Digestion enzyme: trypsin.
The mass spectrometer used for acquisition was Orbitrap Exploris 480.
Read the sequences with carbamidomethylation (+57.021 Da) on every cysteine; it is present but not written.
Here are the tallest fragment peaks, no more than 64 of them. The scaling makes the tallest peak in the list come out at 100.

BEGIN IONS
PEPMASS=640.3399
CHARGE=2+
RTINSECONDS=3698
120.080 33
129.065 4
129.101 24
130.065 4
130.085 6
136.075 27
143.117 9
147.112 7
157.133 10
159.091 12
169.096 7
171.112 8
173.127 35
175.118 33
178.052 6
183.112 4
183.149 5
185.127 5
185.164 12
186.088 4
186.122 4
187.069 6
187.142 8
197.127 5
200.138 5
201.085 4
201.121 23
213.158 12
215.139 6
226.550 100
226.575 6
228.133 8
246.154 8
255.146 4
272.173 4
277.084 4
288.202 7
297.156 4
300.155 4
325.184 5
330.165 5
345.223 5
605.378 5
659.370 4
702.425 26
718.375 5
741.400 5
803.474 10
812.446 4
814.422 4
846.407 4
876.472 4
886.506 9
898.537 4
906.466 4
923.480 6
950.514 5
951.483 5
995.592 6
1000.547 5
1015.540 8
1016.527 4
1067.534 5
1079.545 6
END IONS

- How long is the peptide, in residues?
  Residue count: 11.

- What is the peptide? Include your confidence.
  SLEM(+15.99)TPFIVAR
Conf.: 99%

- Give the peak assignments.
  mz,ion
120.080,Imm-F
173.127,a2
175.118,y1
183.112,b2-H2O
201.121,b2
246.154,y2
330.165,b3
345.223,y3
605.378,y5
702.425,y6
803.474,y7
886.506,y8-CH4SO
950.514,y8
1079.545,y9

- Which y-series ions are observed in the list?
  y1, y2, y3, y5, y6, y7, y8 and y9.

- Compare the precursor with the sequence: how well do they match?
  m/z calculated: 640.3394. Resulting error: +0.8 ppm.

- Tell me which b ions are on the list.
  b2 and b3.